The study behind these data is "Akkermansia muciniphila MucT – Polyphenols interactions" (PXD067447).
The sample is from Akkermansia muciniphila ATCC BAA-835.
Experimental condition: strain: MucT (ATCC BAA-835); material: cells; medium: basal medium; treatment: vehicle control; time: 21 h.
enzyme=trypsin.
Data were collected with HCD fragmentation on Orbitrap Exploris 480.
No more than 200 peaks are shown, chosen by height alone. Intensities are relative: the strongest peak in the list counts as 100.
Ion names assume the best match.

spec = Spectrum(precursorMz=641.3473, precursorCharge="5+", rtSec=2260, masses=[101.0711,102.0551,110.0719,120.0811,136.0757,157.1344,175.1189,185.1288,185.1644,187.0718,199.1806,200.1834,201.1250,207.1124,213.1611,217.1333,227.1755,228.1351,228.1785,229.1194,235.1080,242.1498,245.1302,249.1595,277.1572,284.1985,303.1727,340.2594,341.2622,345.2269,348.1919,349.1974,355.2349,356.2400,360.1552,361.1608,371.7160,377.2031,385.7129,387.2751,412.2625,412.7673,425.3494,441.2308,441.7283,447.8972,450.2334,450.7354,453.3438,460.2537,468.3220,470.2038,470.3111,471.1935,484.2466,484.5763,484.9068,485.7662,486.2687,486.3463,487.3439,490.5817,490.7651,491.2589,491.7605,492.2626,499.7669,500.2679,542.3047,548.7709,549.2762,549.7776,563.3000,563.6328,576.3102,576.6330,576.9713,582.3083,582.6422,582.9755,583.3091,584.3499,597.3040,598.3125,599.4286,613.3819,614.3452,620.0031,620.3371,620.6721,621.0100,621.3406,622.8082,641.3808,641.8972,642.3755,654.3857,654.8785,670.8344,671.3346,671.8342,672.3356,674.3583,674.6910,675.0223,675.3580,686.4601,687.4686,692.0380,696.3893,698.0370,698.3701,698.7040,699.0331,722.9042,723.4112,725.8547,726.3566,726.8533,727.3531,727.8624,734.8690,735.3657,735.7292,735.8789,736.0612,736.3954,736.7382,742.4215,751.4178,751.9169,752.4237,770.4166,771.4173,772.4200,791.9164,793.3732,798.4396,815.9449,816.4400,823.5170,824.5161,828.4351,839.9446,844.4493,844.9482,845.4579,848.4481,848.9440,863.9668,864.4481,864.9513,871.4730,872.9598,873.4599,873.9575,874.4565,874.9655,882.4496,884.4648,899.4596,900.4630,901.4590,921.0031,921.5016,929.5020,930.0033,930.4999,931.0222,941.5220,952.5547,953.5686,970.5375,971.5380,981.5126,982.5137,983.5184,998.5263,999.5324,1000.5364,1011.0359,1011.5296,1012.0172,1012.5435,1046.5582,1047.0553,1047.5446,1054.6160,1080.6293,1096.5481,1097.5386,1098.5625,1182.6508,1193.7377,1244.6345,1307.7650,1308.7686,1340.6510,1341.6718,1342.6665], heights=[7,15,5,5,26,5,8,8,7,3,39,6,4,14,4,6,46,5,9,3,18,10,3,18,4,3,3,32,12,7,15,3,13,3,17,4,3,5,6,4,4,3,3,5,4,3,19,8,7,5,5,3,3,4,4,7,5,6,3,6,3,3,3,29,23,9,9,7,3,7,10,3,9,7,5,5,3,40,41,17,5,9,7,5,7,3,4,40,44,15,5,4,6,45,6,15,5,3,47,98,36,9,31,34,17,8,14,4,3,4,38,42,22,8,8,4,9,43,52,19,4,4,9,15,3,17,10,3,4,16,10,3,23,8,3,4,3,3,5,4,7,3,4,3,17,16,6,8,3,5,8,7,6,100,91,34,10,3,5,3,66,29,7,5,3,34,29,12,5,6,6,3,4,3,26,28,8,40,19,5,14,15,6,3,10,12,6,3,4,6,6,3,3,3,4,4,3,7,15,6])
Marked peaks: y(1) at 175.1189 | y(3) at 387.2751 | y(4) at 486.3463 | y(5) at 599.4286 | y(6) at 686.4601 | y(7) at 823.5170 | y(7)^2 at 412.2625 | y(8) at 952.5547 | y(9) at 1080.6293 | y(11)^2 at 654.3857 | y(12)^2 at 722.9042 | y(13)^2 at 751.4178 | y(14)^2 at 815.9449 | y(15)^2 at 844.4493 | y(15)^3 at 563.3000 | y(16)^2 at 872.9598 | y(16)^3 at 582.3083 | y(17)^2 at 929.5020 | y(17)^3 at 620.0031 | y(18)^2 at 1011.0359 | y(18)^3 at 674.3583 | y(19)^2 at 1046.5582 | y(19)^3 at 698.0370 | y(20)^3 at 735.7292 | b(4) at 470.3111 | b(5) at 584.3499 | b(7) at 770.4166 | b(7)^2 at 385.7129 | b(8) at 899.4596 | b(8)^2 at 450.2334 | b(9) at 998.5263 | b(9)^2 at 499.7669 | b(11) at 1182.6508 | y(13)-H2O^2 at 742.4215 | y(16)-NH3^2 at 864.4481 | b(2)-NH3^2 at 120.0811 | b(7)-NH3^2 at 377.2031 | b(8)-H2O^2 at 441.2308 | b(9)-NH3 at 981.5126 | b(9)-H2O^2 at 490.7651 | b(9)-NH3^2 at 491.2589 | a(9) at 970.5375 | internal IA-CO at 157.1344 | internal IA at 185.1288 | internal VI-CO at 185.1644 | internal GE at 187.0718 | internal SI at 201.1250 | internal AY-CO at 207.1124 | internal VI at 213.1611 | internal NL at 228.1351 | internal EV at 229.1194 | internal AY at 235.1080 | internal LQ at 242.1498 | internal YI-CO at 249.1595 | internal YI at 277.1572 | internal VIA at 284.1985 | internal IAY at 348.1919 | Q immonium at 101.0711 | E immonium at 102.0551 | H immonium at 110.0719 | Y immonium at 136.0757 | internal IAY isotope at 349.1974 | y(7)^2 isotope at 412.7673 | b(8)-H2O^2 isotope at 441.7283 | b(8)^2 isotope at 450.7354 | b(9)-NH3^2 isotope at 491.7605 | b(9)-NH3^2 2nd isotope at 492.2626 | b(9)^2 isotope at 500.2679 | y(15)^3 isotope at 563.6328 | y(16)^3 isotope at 582.6422 | y(16)^3 2nd isotope at 582.9755 | y(16)^3 3rd isotope at 583.3091 | y(17)^3 isotope at 620.3371 | y(17)^3 2nd isotope at 620.6721 | y(17)^3 3rd isotope at 621.0100 | y(18)^3 isotope at 674.6910 | y(18)^3 2nd isotope at 675.0223 | y(18)^3 3rd isotope at 675.3580 | y(6) isotope at 687.4686 | y(19)^3 isotope at 698.3701 | y(19)^3 2nd isotope at 698.7040 | y(19)^3 3rd isotope at 699.0331 | y(12)^2 isotope at 723.4112 | y(20)^3 isotope at 736.0612 | y(20)^3 2nd isotope at 736.3954 | y(13)^2 isotope at 751.9169 | y(13)^2 2nd isotope at 752.4237 | b(7) isotope at 771.4173 | b(7) 2nd isotope at 772.4200 | y(14)^2 isotope at 816.4400 | y(7) isotope at 824.5161 | y(15)^2 isotope at 844.9482 | y(16)-NH3^2 isotope at 864.9513 | y(16)^2 isotope at 873.4599 | y(16)^2 2nd isotope at 873.9575 | y(16)^2 3rd isotope at 874.4565 | b(8) isotope at 900.4630 | b(8) 2nd isotope at 901.4590 | y(17)^2 isotope at 930.0033 | y(17)^2 2nd isotope at 930.4999 | a(9) isotope at 971.5380 | b(9)-NH3 isotope at 982.5137 | b(9)-NH3 2nd isotope at 983.5184 | b(9) isotope at 999.5324 | b(9) 2nd isotope at 1000.5364 | y(18)^2 isotope at 1011.5296 | y(19)^2 isotope at 1047.0553
Leading candidate: VRLTNGEEVIAYIGGEGHNLQEHSIVLVR [0.99]
Modifications: none; Elemental formula: C140H228N42O44; Bond coverage: 22 of 28; Neutral mass: 3201.700 Da; Stretches of unproven order: V1-T4, G6-E7, N19-L20, L27-V28
Probable co-eluting peptide: LILIQPFDPSTVHDIGR (3+, m/z 641.03): b(2) at 227.1755 | b(3) at 340.2594 | y(3) at 345.2269 | b(4) at 453.3438 | y(4) at 460.2537 | y(8) at 884.4648